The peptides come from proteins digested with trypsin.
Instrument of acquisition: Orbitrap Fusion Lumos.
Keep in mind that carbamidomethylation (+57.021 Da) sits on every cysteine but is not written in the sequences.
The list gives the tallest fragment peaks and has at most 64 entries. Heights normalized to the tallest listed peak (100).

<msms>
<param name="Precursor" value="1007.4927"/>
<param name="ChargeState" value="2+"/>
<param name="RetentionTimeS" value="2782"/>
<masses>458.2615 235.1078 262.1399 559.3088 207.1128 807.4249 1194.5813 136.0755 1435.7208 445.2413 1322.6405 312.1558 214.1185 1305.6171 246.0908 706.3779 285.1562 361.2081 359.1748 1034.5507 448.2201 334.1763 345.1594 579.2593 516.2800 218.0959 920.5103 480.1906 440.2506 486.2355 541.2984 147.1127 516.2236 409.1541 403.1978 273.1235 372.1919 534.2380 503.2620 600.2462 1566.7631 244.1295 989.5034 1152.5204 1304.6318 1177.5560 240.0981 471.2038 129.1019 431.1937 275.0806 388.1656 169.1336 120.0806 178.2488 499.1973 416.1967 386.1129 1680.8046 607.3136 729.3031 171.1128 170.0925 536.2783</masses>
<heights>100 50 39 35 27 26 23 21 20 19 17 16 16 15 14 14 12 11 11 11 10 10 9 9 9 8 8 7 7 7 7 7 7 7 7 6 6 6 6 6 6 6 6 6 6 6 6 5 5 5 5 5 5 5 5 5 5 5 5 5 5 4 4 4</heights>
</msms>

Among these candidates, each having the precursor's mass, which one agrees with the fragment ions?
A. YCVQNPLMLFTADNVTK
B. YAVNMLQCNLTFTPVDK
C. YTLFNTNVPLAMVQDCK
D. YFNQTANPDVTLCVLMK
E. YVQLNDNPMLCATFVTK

The peptide is YAVNMLQCNLTFTPVDK (B). In terms of matched b and y ions, the counts are 1 for A, 18 for B, 1 for C, 1 for D and 1 for E.

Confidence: confident
Fragment annotation:
mz,ion
458.2615,y4
235.1078,b2
262.1399,y2
559.3088,y5
207.1128,a2
807.4249,y7
1194.5813,y10
136.0755,imm. Y
1435.7208,y12
445.2413,int(FTPV)
1322.6405,y11
312.1558,int(PVD)
214.1185,int(VN)
1305.6171,y11-NH3
246.0908,int(NM)
706.3779,y6
285.1562,int(AVN)
361.2081,y3
359.1748,int(NML)
1034.5507,y9
448.2201,b4
334.1763,b3
345.1594,int(VNM)
579.2593,b5
218.0959,int(NM-CO)
920.5103,y8
440.2506,y4-H2O
541.2984,y5-H2O
147.1127,y1
516.2236,int(LQCN)
1566.7631,y13
244.1295,y2-H2O
1304.6318,y11-H2O
1177.5560,y10-NH3
129.1019,y1-H2O
431.1937,b4-NH3
275.0806,int(CN)
388.1656,int(CNL)
120.0806,imm. F
416.1967,int(AVNM)
1680.8046,y14
171.1128,int(AV)